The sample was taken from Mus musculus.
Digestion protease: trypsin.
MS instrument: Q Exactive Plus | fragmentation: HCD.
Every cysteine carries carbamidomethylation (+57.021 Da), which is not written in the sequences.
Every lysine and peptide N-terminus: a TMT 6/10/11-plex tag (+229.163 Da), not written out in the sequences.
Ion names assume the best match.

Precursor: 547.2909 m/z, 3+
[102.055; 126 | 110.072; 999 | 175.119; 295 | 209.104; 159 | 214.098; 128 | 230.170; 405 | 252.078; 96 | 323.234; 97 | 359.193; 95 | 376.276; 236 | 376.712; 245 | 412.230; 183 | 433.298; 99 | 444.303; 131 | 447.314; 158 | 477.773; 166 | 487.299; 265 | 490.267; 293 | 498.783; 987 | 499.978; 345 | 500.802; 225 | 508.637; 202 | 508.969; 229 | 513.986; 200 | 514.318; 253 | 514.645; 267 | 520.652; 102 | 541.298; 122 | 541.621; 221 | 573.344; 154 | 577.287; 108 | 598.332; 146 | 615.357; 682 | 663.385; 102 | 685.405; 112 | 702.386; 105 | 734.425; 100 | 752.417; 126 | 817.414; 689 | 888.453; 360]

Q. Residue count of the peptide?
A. 12 residues.

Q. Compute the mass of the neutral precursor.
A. Neutral mass: 1638.851 Da; formula: (m/z − 1.00728) × 3.

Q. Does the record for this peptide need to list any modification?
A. No, nothing to report.

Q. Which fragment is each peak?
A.
- 102.055: E immonium
- 110.072: H immonium
- 175.119: y_1
- 209.104: int AH
- 230.170: tag ion
- 376.712: y_6++
- 412.230: y_7++
- 444.303: b_2
- 487.299: y_4
- 541.621: p-NH3+++
- 573.344: b_3
- 577.287: b_8++
- 598.332: y_5-NH3
- 615.357: y_5
- 702.386: b_4
- 752.417: y_6
- 817.414: b_5
- 888.453: b_6

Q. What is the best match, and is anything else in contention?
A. TLEEDAHQQIAR
Reliability: 99%
Other possibilities: nothing close

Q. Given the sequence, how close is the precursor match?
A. theoretical_mz=547.2916; error=-1.2 ppm.